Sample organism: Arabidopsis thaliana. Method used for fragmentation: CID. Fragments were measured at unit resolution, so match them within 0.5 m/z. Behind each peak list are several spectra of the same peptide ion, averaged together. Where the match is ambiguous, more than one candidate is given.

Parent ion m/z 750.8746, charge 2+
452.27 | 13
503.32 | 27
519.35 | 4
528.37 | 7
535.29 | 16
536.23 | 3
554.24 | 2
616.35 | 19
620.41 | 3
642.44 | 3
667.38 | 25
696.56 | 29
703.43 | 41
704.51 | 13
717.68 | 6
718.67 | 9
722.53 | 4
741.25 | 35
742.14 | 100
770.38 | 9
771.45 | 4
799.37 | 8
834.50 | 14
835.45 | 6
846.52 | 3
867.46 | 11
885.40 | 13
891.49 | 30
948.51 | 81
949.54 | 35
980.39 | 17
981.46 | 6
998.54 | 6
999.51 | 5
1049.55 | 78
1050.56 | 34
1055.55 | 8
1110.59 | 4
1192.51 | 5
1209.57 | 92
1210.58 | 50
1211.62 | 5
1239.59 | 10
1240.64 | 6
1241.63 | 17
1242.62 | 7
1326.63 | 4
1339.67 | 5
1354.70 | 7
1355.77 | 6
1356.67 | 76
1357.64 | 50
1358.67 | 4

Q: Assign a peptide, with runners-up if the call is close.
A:
* [iTRAQ4plex]-FC[Carbamidomethyl]TGGMSLGAISR (secure)

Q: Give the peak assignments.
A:
- b2, 452.27
- y5, 503.32
- b3-H2O, 535.29
- y6, 616.35
- b5, 667.38
- y7, 703.43
- y7+i, 704.51
- precursor-H2O²⁺, 742.14
- a6, 770.38
- y8, 834.50
- y8+i, 835.45
- b7-H2O, 867.46
- b7, 885.40
- y9, 891.49
- y10, 948.51
- y10+i, 949.54
- b8-H2O, 980.39
- b8, 998.54
- y11, 1049.55
- y11+i, 1050.56
- b9, 1055.55
- y12-NH3, 1192.51
- y12, 1209.57
- y12+i, 1210.58
- b11, 1239.59
- b11+i, 1240.64
- b12, 1326.63

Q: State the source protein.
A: Ferredoxin-dependent glutamate synthase 1, chloroplastic/mitochondrial (GLU1, Q9ZNZ7), residues 971 to 983; it is shared, with other genes numbering 1.

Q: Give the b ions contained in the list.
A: b2, b5, b7, b8, b9, b11 and b12.

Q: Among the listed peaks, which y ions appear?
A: y5, y6, y7, y8, y9, y10, y11 and y12.